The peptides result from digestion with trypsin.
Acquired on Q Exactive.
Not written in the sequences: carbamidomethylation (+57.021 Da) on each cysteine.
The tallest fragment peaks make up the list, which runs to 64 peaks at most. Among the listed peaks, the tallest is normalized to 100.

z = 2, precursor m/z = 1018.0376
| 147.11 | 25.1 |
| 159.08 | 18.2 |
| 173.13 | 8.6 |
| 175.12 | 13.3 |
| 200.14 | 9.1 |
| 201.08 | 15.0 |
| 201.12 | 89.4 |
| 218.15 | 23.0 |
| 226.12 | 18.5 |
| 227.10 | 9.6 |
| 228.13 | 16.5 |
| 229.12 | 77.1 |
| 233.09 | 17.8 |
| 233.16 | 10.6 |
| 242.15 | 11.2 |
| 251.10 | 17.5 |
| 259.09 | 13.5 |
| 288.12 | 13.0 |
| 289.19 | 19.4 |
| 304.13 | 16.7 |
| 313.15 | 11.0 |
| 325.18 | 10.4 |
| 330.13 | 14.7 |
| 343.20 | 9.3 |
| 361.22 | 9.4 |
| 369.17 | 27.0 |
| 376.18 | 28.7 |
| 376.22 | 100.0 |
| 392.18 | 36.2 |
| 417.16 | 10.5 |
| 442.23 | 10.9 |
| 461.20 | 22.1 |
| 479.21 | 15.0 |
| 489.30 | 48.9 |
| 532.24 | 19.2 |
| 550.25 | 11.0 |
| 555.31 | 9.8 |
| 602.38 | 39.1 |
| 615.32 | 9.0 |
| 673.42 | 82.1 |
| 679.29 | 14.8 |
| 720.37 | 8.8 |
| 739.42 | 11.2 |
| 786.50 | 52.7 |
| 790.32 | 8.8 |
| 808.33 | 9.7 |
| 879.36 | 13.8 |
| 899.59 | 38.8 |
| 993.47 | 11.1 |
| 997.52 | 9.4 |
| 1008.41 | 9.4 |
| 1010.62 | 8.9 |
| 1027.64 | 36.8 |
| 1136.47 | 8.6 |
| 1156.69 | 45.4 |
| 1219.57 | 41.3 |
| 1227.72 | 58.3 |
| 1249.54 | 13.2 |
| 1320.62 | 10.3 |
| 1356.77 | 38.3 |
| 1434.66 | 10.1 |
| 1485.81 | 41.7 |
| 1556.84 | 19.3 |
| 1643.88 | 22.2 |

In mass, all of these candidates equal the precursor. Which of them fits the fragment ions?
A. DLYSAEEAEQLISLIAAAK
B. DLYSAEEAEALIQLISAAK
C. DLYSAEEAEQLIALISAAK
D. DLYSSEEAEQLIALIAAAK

C, namely DLYSAEEAEQLIALISAAK. Per candidate, the matched b and y ions number 23 for A, 21 for B, 26 for C and 8 for D.

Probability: 0.99
Fragment annotation: y4 376.22 | a2 201.12 | y7 673.42 | b2 229.12 | y12 1227.72 | y8 786.50 | y5 489.30 | y11 1156.69 | y14 1485.81 | y6 602.38 | y9 899.59 | y13 1356.77 | y10 1027.64 | b3 392.18 | y1 147.11 | y2 218.15 | y16 1643.88 | b4-H2O 461.20 | y3 289.19 | y15 1556.84 | b5-H2O 532.24 | int(SA) 159.08 | int(YS-H2O) 233.09 | int(YS) 251.10 | b4 479.21 | int(AE) 201.08 | b6 679.29 | int(AEE) 330.13 | b8 879.36 | int(EE) 259.09 | b11 1249.54 | int(SAE) 288.12 | int(QL) 242.15 | b5 550.25 | int(AEQL) 442.23 | int(SAEE) 417.16 | b7 808.33 | b9 1008.41 | int(ISAA) 343.20 | y2-H2O 200.14 | y10-NH3 1010.62 | b7-H2O 790.32 | b10 1136.47
Likely co-fragmented peptide: FLDMPQSPLFTLNLNTPESWMVESVR [z=3] - y1 175.12 | y3 361.22 | b3 376.18 | y6 720.37 | y8 993.47 | y10 1219.57 | y11 1320.62 | y12 1434.66